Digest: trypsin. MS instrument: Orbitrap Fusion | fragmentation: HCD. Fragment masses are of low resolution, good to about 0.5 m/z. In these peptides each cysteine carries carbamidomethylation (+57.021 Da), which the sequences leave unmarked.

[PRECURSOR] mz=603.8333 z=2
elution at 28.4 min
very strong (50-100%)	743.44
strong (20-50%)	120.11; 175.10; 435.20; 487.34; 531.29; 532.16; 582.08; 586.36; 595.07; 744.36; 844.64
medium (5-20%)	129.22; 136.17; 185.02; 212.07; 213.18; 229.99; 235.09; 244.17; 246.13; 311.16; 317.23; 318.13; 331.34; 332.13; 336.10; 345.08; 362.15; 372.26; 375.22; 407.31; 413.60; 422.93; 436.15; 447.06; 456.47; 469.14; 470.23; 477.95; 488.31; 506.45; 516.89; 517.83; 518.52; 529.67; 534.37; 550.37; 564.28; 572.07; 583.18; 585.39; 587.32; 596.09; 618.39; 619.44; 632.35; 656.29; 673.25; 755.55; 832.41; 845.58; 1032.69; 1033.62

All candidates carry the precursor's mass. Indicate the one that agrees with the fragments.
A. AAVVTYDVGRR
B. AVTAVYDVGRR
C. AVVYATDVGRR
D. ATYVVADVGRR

Answer: D (ATYVVADVGRR). A count of matched b and y ions gives 5 for A, 6 for B, 7 for C and 11 for D.

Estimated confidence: 99%
Matched peaks: p-H2O++ (595.07), y4 (487.34), y1 (175.10), b4 (435.20), y9++ (517.83), b3-H2O (318.13), imm. Y (136.17), b10 (1032.69), y6 (673.25), y4 isotope (488.31), a4 (407.31), b5 (534.37), y2 (331.34), b3 (336.10), b10 isotope (1033.62), a5 (506.45)